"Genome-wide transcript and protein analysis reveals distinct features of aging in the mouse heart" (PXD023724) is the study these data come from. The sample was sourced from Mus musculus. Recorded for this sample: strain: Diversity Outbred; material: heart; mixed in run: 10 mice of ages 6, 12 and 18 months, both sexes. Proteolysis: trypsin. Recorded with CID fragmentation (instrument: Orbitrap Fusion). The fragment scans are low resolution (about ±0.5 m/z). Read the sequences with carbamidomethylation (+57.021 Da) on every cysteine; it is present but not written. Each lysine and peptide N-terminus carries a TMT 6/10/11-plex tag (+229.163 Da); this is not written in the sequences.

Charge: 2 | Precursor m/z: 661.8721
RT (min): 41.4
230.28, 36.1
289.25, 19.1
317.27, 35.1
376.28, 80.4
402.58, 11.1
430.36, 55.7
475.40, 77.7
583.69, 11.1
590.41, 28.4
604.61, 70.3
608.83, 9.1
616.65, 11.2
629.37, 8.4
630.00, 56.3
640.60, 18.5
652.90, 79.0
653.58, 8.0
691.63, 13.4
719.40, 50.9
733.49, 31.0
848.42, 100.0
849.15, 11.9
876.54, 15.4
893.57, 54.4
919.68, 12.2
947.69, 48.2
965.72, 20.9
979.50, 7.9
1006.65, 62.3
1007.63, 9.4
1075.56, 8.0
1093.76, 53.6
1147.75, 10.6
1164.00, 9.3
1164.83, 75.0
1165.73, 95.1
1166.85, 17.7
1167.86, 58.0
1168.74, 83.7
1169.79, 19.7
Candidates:
1) SLCEEVK, 0.99
PTMs: only the fixed ones
Molecular formula: C51[13C]8H101N11[15N]2O18S
Precursor mass error: -1.6 ppm
Cleavages seen: 6 of 6
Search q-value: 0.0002
Protein match: Desmoplakin (Dsp, E9Q557)
Identified fragments: 376.28 [y1] | 475.40 [y2] | 604.61 [y3] | 733.49 [y4] | 893.57 [y5] | 1006.65 [y6] | 317.27 [b1] | 430.36 [b2] | 590.41 [b3] | 719.40 [b4] | 848.42 [b5] | 876.54 [y5-NH3] | 289.25 [a1] | 652.90 [precursor-H2O++] | 1007.63 [y6 isotope]